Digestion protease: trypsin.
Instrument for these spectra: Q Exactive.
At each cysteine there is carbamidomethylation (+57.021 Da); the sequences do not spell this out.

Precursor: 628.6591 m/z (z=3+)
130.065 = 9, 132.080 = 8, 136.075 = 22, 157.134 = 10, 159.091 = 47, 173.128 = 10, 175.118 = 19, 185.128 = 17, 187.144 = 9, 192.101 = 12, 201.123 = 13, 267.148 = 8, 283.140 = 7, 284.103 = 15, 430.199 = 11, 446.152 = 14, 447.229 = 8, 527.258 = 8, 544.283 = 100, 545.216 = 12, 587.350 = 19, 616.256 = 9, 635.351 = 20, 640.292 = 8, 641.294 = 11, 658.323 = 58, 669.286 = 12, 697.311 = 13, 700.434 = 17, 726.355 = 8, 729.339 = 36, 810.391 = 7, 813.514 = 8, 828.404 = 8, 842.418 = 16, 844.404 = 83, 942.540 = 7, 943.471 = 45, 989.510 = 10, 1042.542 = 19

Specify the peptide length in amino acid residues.
A total of 18 residues.

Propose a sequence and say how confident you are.
IAVGSDADIVVWNPNASR (almost certain, 99%)

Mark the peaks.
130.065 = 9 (?), 132.080 = 8 (?), 136.075 = 22 (?), 157.134 = 10 (a2), 159.091 = 47 (Imm-W), 173.128 = 10 (?), 175.118 = 19 (y1), 185.128 = 17 (b2), 187.144 = 9 (?), 192.101 = 12 (?), 201.123 = 13 (?), 267.148 = 8 (?), 283.140 = 7 (internal PNA), 284.103 = 15 (?), 430.199 = 11 (y4-NH3), 446.152 = 14 (?), 447.229 = 8 (y4), 527.258 = 8 (y5-NH3), 544.283 = 100 (y5), 545.216 = 12 (?), 587.350 = 19 (?), 616.256 = 9 (?), 635.351 = 20 (?), 640.292 = 8 (?), 641.294 = 11 (y6-NH3), 658.323 = 58 (y6), 669.286 = 12 (?), 697.311 = 13 (?), 700.434 = 17 (?), 726.355 = 8 (?), 729.339 = 36 (b8), 810.391 = 7 (?), 813.514 = 8 (?), 828.404 = 8 (?), 842.418 = 16 (b9), 844.404 = 83 (y7), 942.540 = 7 (?), 943.471 = 45 (y8), 989.510 = 10 (?), 1042.542 = 19 (y9)

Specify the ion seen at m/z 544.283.
The m/z 544.283 peak is y5, meaning the last 5 residues (PNASR), charge 1+.

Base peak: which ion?
At m/z 544.283 the ion is y5, which denotes the last 5 residues (PNASR), charge 1+.